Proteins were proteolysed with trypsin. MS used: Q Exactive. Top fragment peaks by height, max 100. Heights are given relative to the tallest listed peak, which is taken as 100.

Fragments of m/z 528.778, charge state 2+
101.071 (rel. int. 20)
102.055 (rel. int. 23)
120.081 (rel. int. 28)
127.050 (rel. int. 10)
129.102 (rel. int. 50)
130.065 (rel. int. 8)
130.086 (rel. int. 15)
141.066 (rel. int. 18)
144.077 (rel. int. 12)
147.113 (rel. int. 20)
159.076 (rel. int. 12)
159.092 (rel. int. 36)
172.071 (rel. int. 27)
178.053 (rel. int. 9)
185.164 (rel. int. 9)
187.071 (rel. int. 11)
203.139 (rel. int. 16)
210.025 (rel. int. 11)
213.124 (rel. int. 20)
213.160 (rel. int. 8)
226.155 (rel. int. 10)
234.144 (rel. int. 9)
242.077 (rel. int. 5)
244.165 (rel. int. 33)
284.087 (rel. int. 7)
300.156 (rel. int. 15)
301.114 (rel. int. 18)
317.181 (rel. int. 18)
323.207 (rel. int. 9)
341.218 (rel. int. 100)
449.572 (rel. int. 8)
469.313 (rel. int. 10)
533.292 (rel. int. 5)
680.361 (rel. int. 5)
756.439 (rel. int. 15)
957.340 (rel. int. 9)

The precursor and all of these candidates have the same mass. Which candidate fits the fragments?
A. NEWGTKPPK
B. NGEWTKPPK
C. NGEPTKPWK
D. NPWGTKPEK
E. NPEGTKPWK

(B)

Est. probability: 99%
Ions assigned: 102.055 imm(E), 129.102 y1-H2O, 130.086 y1-NH3, 144.077 a2, 147.113 y1, 159.076 int GE-CO, 159.092 imm(W), 172.071 b2, 187.071 int GE, 226.155 y2-H2O, 244.165 y2, 284.087 b3-NH3, 301.114 b3, 323.207 y3-H2O, 341.218 y3, 469.313 y4, 756.439 y6